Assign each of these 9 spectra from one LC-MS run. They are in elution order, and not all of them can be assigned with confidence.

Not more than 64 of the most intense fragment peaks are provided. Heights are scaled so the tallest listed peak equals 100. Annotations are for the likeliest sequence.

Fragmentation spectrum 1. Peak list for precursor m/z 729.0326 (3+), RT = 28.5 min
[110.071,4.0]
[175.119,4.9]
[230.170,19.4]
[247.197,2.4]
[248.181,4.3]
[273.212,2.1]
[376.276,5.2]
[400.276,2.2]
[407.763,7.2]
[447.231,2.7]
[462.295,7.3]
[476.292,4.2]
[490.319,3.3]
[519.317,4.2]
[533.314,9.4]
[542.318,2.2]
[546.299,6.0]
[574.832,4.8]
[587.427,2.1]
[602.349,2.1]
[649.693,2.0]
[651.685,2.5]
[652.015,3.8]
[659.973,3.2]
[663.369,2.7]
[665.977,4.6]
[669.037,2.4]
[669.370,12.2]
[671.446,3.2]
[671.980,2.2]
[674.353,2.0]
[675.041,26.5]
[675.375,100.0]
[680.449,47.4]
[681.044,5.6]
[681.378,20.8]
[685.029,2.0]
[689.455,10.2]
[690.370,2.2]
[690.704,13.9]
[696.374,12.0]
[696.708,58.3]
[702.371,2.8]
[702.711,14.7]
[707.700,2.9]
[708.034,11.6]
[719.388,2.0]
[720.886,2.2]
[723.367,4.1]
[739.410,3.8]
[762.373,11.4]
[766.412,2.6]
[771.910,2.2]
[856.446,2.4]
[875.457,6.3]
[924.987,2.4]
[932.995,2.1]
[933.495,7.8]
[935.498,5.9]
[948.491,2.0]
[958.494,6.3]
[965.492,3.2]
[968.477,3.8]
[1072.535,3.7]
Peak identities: y1 175.12; y4 447.23; y5 546.30; y7 762.37; y8 875.46; b1 587.43; y9-CH4SO 958.49; y10-CH4SO 1072.54; b2-NH3 671.45; b4-H3PO4++ 407.76; b5-H3PO4++ 476.29; b6-H3PO4++ 533.31; b8-H3PO4++ 663.37; precursor-H3PO4+++ 696.37; precursor-CH4SO+++ 707.70; imm. H 110.07; cleaved tag 230.17
Putative peptide: [TMT6plex]-K[TMT6plex]TGS[Phospho]HNM[Oxidation]LSEVANSR, probability 70% or [TMT6plex]-K[TMT6plex]T[Phospho]GSHNM[Oxidation]LSEVANSR, probability 20%
The peaks do not settle the modification site.
Source protein: Protein phosphatase 1 regulatory subunit 12B (Ppp1r12b, Q8BG95)
Species: Mus musculus

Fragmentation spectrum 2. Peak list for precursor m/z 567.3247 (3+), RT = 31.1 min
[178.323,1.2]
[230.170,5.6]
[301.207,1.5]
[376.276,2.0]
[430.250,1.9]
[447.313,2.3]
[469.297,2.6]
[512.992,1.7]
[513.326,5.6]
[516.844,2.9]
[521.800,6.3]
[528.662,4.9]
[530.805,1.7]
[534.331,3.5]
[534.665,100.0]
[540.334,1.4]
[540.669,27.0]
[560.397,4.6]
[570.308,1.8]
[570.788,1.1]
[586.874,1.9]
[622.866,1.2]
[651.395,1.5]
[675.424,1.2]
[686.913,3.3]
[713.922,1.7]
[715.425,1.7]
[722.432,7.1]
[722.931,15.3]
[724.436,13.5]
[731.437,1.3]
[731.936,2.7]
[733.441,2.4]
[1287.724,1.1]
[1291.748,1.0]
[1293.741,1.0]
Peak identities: y1 376.28; y2 447.31; y3 560.40; y4 675.42; y5++ 516.84; b1 301.21; b2 430.25; b6++ 570.79; y7-H3PO4++ 586.87; y8-H3PO4++ 651.40; b4-H3PO4 570.31; b6-H3PO4++ 521.80; precursor-H3PO4+++ 534.67; cleaved tag 230.17
Putative peptide: [TMT6plex]-AEAS[Phospho]K[TMT6plex]DIAK[TMT6plex], probability 99%
Calculated monoisotopic mass: 1698.9526 Da
Precursor error: -0.2 ppm
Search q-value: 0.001
Source protein: Titin (Ttn, A2ASS6)
Species: Mus musculus

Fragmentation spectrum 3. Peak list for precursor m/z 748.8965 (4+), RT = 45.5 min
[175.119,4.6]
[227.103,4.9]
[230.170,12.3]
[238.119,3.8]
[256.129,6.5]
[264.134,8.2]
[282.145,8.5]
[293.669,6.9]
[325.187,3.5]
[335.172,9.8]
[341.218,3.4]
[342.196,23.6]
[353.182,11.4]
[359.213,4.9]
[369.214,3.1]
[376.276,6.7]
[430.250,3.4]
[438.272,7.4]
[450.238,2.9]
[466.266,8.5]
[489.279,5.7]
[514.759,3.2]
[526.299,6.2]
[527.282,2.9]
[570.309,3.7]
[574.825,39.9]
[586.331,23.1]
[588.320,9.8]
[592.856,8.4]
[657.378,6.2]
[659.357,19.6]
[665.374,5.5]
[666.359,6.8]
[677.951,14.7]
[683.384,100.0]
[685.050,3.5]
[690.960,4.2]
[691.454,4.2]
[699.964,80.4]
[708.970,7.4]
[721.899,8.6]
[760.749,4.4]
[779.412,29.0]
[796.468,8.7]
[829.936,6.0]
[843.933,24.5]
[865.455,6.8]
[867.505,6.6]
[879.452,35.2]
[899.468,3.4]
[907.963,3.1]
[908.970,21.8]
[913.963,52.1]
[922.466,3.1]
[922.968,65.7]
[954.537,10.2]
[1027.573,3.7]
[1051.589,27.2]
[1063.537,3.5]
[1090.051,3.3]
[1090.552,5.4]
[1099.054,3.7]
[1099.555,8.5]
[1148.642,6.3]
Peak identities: y1 175.12; y5 489.28; y6 586.33; y6++ 293.67; y7 683.38; y7++ 342.20; y8 796.47; y9 867.51; y10 954.54; y11 1051.59; y11++ 526.30; y12 1148.64; y12++ 574.83; b1 359.21; b2 430.25; b4 588.32; b5 659.36; b8++ 592.86; b9++ 657.38; b10++ 721.90; b11++ 779.41; b12++ 843.93; b13++ 879.45; b14++ 922.97; b17++ 1063.54; b18++ 1099.05; y7-H2O 665.37; y7-NH3 666.36; b4-H2O 570.31; b14-H2O++ 913.96; b18-H2O++ 1090.05; b18-NH3++ 1090.55; internal ASP-H2O 238.12; internal ASP 256.13; internal SPP-H2O 264.13; internal SPP 282.15; internal PGLG 325.19; internal ASPP 353.18; internal PSAL 369.21; internal PPSAL 466.27; internal PAK[TMT6plex]EED 899.47; cleaved tag 230.17; b18++ 13C 1099.56
Putative peptide: [TMT6plex]-EAGTAPAK[TMT6plex]EEDEASPPSALPPGLGSR, probability 99%
Calculated monoisotopic mass: 2991.5555 Da
Precursor error: +0.5 ppm
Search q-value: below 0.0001
Source protein: MyBP-C slow (Mybpc1, G0YZM8)
Species: Mus musculus

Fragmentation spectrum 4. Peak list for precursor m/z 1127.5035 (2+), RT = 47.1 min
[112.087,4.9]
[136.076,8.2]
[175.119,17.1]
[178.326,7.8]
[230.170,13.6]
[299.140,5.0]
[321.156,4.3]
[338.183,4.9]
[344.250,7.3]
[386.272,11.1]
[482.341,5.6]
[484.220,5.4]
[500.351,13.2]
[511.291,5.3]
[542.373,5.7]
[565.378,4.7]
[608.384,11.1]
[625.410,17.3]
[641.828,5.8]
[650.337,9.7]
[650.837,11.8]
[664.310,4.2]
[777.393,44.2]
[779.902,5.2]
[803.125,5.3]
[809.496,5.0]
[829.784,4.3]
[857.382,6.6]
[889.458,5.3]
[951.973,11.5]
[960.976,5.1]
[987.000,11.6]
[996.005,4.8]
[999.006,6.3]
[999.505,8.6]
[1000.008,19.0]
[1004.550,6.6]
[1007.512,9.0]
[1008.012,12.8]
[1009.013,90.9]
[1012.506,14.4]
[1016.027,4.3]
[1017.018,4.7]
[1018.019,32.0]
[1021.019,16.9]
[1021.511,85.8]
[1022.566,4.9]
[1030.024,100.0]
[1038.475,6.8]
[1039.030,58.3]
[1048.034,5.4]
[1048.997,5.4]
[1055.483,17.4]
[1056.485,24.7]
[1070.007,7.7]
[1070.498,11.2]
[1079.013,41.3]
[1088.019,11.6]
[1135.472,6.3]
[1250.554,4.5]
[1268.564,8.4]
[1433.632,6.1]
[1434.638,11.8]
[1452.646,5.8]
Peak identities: y1 175.12; y2 338.18; y4 664.31; y5 777.39; y7 1055.48; b1 386.27; b2 542.37; y2-NH3 321.16; y3-NH3 484.22; y11-H3PO4 1433.63; b3-H3PO4 625.41; b5-H3PO4 889.46; imm. R-NH3 112.09; imm. Y 136.08; cleaved tag 230.17
Putative peptide: [TMT6plex]-RRT[Phospho]PS[Phospho]PDYDLYYYR, probability 95%
Calculated monoisotopic mass: 2252.9860 Da
Precursor error: +2.9 ppm
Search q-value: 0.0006
Source protein: Titin (Ttn, A2ASS6)
Species: Mus musculus

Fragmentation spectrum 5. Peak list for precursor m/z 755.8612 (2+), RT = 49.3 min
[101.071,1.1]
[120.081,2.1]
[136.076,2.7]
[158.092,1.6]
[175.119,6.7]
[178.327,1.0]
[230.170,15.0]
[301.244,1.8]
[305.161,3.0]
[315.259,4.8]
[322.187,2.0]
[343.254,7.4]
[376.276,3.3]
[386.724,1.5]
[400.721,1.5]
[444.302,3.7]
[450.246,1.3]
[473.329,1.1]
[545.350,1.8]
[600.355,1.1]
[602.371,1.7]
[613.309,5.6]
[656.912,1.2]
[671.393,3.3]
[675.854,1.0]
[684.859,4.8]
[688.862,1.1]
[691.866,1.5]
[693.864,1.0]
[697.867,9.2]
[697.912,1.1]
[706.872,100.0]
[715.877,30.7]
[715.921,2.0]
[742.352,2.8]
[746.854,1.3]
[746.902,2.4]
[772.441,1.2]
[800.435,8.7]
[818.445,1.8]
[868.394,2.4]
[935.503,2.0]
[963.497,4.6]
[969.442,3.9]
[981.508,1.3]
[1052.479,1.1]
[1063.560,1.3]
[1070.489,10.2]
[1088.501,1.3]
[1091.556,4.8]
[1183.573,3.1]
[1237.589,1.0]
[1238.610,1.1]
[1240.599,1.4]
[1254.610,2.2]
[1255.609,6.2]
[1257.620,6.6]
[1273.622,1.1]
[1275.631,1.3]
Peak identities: y1 175.12; y2 322.19; y3 450.25; y4 613.31; y5 742.35; b1 343.25; b2 444.30; b3 545.35; b4 602.37; y1-NH3 158.09; y2-NH3 305.16; y7-H3PO4 868.39; y8-H3PO4 969.44; y9-H3PO4 1070.49; b5-H3PO4 671.39; b6-H3PO4 800.44; b7-H3PO4 963.50; b8-H3PO4 1091.56; a1 315.26; precursor-H3PO4++ 706.87; precursor-H2O++ 746.85; imm. Q 101.07; imm. F 120.08; imm. Y 136.08; cleaved tag 230.17
Putative peptide: [TMT6plex]-LTTGS[Phospho]EYQFR, probability 99%
Calculated monoisotopic mass: 1509.7068 Da
Precursor error: +0.7 ppm
Source protein: Titin (Ttn, A2ASS6)
Species: Mus musculus

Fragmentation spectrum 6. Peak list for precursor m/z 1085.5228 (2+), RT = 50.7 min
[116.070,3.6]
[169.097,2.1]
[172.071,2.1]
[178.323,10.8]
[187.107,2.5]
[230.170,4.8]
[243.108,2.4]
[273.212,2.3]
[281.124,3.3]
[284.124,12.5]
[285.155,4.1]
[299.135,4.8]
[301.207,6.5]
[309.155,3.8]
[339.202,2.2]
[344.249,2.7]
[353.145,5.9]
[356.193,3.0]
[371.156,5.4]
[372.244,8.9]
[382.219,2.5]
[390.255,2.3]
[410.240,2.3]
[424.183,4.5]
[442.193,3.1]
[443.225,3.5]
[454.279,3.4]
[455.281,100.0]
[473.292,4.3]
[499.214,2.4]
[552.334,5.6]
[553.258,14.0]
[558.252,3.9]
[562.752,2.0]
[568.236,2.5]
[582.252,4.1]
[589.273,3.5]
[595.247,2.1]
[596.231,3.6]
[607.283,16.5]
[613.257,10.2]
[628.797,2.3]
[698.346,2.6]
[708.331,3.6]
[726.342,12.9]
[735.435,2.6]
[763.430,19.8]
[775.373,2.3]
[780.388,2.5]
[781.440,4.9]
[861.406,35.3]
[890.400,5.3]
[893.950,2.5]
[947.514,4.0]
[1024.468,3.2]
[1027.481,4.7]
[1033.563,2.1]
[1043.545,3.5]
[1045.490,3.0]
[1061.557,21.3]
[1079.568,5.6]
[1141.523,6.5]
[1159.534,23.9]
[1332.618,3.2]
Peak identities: y1 116.07; y2 187.11; b1 301.21; b2 372.24; b3 553.26; b6 861.41; b8 1045.49; b9 1159.53; y2-H2O 169.10; b3-H3PO4 455.28; b4-H3PO4 552.33; b6-H3PO4 763.43; b8-H3PO4 947.51; b8-H2O 1027.48; b9-H3PO4 1061.56; b9-H2O 1141.52; a1 273.21; a2 344.25; internal GN 172.07; internal AGN 243.11; internal NPS-H2O 281.12; internal PAD 284.12; internal GNL 285.16; internal NPS 299.14; internal PPN 309.16; internal AGNL 356.19; internal PADS 371.16; internal PADSA 442.19; internal PADSAG 499.21; internal PSNPAD 582.25; internal PPNPSN 607.28; cleaved tag 230.17
Putative peptide: [TMT6plex]-AAT[Phospho]PPNPSNPADSAGNLVAP, probability 90%
Calculated monoisotopic mass: 2169.0306 Da
Precursor error: +0.2 ppm
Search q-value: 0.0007
Source protein: BAG family molecular chaperone regulator 3 (Bag3, Q9JLV1)
Species: Mus musculus

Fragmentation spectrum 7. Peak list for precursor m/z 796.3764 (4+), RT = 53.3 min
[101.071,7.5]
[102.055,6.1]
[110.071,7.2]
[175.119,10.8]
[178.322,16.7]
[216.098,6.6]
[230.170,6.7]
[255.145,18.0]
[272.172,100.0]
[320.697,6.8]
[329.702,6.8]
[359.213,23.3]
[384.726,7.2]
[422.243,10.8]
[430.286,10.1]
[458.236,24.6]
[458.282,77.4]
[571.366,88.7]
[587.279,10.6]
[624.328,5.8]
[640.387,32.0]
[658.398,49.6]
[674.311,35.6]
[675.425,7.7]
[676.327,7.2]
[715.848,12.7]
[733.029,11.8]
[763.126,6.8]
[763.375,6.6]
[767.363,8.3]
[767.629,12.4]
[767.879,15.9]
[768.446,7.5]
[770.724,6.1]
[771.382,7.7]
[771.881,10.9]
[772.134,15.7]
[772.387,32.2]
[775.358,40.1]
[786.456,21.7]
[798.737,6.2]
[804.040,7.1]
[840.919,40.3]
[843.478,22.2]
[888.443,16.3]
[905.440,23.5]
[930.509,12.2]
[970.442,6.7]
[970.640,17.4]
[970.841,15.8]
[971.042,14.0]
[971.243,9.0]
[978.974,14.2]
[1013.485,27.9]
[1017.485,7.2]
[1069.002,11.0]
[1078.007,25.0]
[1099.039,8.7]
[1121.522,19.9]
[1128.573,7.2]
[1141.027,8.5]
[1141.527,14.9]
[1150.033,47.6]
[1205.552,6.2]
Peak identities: y1 175.12; y2 272.17; y4 458.24; y5 587.28; y6 674.31; y7 775.36; y8 888.44; y9 1017.49; y12++ 715.85; y13++ 772.39; y14++ 840.92; y15++ 905.44; y16++ 978.97; b1 359.21; b2 458.28; b3 571.37; b4 658.40; b5 786.46; b6 843.48; b7 930.51; y2-NH3 255.15; y17-H3PO4++ 1013.49; y18-H3PO4++ 1078.01; y19-H3PO4++ 1121.52; y20-H3PO4++ 1150.03; b4-H2O 640.39; b5-H2O 768.45; b9-H3PO4 1128.57; b12-H3PO4++ 771.38; b17-H3PO4++ 1099.04; a2 430.29; precursor-H3PO4++++ 771.88; internal SQ 216.10; imm. Q 101.07; imm. E 102.06; imm. H 110.07; cleaved tag 230.17; precursor-H3PO4++++ 13C 772.13
Putative peptide: [TMT6plex]-EVLSQGSES[Phospho]FEHIREQELTSEGEPR, probability 99%
Calculated monoisotopic mass: 3181.4768 Da
Precursor error: -0.1 ppm
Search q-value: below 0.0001
Source protein: Cardiomyopathy-associated protein 5 (Cmya5, Q70KF4)
Species: Mus musculus

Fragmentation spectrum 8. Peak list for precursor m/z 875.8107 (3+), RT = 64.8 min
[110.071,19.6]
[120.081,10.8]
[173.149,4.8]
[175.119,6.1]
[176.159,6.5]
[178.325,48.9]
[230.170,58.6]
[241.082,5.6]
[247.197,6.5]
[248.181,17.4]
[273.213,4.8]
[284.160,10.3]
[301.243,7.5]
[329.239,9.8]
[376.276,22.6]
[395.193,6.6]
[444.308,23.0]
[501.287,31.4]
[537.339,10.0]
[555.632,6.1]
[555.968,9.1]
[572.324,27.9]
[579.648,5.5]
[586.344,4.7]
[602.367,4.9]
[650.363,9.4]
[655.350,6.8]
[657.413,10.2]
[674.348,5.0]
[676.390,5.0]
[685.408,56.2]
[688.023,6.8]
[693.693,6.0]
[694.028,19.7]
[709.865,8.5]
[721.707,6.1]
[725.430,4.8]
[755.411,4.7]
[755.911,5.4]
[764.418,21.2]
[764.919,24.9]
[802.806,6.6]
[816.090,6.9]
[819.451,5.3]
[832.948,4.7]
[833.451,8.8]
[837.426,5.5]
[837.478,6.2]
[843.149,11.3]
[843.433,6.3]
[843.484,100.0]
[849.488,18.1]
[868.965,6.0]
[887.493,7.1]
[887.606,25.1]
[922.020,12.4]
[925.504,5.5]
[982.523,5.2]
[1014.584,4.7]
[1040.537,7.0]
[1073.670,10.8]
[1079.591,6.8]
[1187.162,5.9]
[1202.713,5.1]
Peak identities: y1 376.28; y4 887.61; y4++ 444.31; y6 1073.67; y6++ 537.34; y7 1202.71; b1 329.24; b3 501.29; b4 572.32; b5 685.41; y13-H3PO4++ 922.02; b9-H3PO4 1079.59; a1 301.24; a5 657.41; precursor-H3PO4+++ 843.15; imm. F 120.08; cleaved tag 230.17
Putative peptide: [TMT6plex]-VGDAIPS[Phospho]VEVFEGEPGK[TMT6plex]K[TMT6plex], probability 99%
Calculated monoisotopic mass: 2624.4071 Da
Precursor error: +1.2 ppm
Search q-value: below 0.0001
Source protein: Peroxiredoxin-5, mitochondrial (Prdx5, P99029)
Species: Mus musculus

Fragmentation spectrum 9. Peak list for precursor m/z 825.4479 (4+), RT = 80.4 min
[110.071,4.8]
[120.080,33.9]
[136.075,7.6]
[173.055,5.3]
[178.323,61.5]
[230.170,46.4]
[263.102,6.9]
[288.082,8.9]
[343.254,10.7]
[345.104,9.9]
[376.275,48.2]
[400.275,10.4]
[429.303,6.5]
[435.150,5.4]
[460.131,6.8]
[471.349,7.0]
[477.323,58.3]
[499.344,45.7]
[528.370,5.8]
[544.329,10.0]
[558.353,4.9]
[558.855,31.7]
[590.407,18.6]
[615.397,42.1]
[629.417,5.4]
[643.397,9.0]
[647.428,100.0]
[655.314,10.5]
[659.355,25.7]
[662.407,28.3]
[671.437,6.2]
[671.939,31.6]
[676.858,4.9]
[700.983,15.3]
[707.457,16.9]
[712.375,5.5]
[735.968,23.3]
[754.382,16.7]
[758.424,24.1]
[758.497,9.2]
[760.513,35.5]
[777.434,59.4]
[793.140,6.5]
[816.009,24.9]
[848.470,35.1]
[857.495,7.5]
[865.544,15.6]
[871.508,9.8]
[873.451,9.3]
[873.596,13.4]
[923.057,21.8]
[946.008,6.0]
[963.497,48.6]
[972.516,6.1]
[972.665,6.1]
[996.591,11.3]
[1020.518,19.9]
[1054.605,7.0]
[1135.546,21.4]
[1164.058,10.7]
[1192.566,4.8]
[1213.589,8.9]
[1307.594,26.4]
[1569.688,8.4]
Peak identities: y1 376.28; y2 477.32; y3 590.41; y4 647.43; y5 760.51; y6 873.60; y7 972.67; y9++ 700.98; y10++ 758.50; y11++ 816.01; y12++ 865.54; y13++ 923.06; y14++ 996.59; b1 343.25; b2 400.28; b3 499.34; b4 662.41; b5 777.43; b6 848.47; b7 963.50; b8 1020.52; b9 1135.55; b10 1192.57; b11 1307.59; b13 1569.69; b18++ 1164.06; b19++ 1213.59; y4-H2O 629.42; a3 471.35; internal DG 173.06; internal DF 263.10; internal DGD 288.08; internal DGDG 345.10; internal AK[TMT6plex] 429.30; internal DGDF 435.15; internal AK[TMT6plex]V 528.37; internal DAK[TMT6plex] 544.33; internal DAK[TMT6plex]V 643.40; internal DDAK[TMT6plex] 659.36; imm. F 120.08; imm. Y 136.08; cleaved tag 230.17
Putative peptide: [TMT6plex]-LGVYDADGDGDFDVDDAK[TMT6plex]VLLGLTK[TMT6plex], probability 99%
Calculated monoisotopic mass: 3297.7589 Da
Precursor error: +1.1 ppm
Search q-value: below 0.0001
Source protein: Isoform 3 of Aspartyl/asparaginyl beta-hydroxylase (Asph, Q8BSY0-3)
Species: Mus musculus

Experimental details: organism=Mus musculus. Proteins were digested with trypsin. Spectra were acquired on Orbitrap Fusion Lumos.